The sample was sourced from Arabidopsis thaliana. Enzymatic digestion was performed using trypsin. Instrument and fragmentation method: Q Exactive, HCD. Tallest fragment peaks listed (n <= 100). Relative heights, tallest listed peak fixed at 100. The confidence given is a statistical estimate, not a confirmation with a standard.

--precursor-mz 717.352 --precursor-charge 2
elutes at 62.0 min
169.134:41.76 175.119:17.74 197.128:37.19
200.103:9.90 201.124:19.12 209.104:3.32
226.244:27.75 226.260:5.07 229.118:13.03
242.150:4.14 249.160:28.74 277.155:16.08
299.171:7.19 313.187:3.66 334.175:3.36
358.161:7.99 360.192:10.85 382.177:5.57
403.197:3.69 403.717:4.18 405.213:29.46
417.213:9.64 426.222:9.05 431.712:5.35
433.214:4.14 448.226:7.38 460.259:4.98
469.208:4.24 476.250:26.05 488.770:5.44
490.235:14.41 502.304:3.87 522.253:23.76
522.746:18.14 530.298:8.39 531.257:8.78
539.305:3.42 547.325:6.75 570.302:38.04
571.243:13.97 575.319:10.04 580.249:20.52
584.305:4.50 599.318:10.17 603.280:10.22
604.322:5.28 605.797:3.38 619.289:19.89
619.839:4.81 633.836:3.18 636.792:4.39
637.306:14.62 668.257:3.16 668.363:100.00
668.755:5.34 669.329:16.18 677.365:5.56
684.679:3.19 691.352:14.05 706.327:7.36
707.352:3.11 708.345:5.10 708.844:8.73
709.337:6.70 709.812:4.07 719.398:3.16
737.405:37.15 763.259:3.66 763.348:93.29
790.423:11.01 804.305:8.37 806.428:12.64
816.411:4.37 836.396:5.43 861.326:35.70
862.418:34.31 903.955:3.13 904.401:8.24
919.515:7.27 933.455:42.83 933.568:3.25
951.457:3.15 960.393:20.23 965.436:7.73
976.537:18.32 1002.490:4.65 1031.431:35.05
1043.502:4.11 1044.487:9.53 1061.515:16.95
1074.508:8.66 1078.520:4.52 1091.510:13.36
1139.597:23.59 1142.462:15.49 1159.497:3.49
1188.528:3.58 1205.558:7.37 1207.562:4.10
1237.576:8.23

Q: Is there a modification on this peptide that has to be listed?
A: Modified: yes (phosphorylation on S6).

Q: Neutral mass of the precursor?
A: 1432.689 Da, i.e. (m/z − 1.00728) × 2.

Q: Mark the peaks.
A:
y1 +R 175.119
y3 +NH 426.222
y4 +L 539.305
y6 +PT 737.405
y7 +S(ph) 904.401
y9 +GL 1074.508
y10 +Y 1237.576
y10^2+ 619.289
b2 +PV 197.128
b3 +Y 360.192
b4 +G 417.213
b5 +L 530.298
y6-H2O 719.398
y7-H3PO4 806.428
y7-H3PO4^2+ 403.717
y8-H3PO4 919.515
y8-H3PO4^2+ 460.259
y9-H3PO4 976.537
y9-H3PO4^2+ 488.770
y10-H3PO4 1139.597
y10-H3PO4^2+ 570.302
y11-H3PO4^2+ 619.839
b6-H3PO4 599.318
a2 169.134
a5 502.304
precursor-H3PO4^2+ 668.363
precursor-H2O^2+ 708.345
precursor-NH3^2+ 708.844
YGL internal 334.175

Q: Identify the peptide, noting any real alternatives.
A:
* PVYGLS(ph)PTLNHR - high, 99%

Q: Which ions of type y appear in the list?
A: y1, y3, y4, y6, y7, y9 and y10.

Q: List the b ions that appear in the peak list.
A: b2, b3, b4 and b5.

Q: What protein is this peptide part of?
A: Filaggrin-like protein (PARCL, Q9C7W1), residues 65 to 76.